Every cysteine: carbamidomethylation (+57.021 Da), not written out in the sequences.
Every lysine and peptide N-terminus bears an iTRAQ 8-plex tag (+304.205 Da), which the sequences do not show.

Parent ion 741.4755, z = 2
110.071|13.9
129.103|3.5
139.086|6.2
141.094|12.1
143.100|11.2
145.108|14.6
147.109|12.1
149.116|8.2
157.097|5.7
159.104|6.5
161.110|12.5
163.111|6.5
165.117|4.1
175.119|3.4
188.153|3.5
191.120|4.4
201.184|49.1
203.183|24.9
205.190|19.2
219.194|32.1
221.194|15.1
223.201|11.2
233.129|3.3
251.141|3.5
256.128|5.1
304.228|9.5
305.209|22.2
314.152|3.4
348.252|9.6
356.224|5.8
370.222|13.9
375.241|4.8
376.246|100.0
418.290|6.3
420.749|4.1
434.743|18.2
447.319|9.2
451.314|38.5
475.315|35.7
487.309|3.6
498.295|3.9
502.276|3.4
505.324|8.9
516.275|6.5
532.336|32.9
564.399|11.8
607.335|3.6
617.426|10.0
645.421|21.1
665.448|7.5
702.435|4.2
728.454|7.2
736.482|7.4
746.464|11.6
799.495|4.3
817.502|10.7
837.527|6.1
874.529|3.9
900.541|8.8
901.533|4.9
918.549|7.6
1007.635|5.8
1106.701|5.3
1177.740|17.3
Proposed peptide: AVGLTATLK (prob. 99%)
Error: -5.0 ppm | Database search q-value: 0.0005 | Organism: Phaeodactylum tricornutum | Precursor neutral mass: 1480.936 Da | Order not fixed by the main ion series: none
Annotated peaks: b1 376.246 | y1 451.314 | b2 475.315 | b3 532.336 | cleaved tag 305.209 | b4 645.421 | y2 564.399 | b5 746.464 | b6 817.502 | a4 617.426 | a1 348.252 | a2 447.319 | b7-H2O 900.541 | b7 918.549 | y3 665.448 | y4 736.482 | b5-H2O 728.454 | y5 837.527 | y7 1007.635 | internal VG 157.097 | y8 1106.701 | b6-H2O 799.495 | internal VG-CO 129.103

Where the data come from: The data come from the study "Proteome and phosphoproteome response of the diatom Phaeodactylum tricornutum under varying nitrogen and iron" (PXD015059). The sample was prepared from Phaeodactylum tricornutum. Conditions of this sample: material: cells. The protease here was trypsin. MS instrument: LTQ Orbitrap Velos.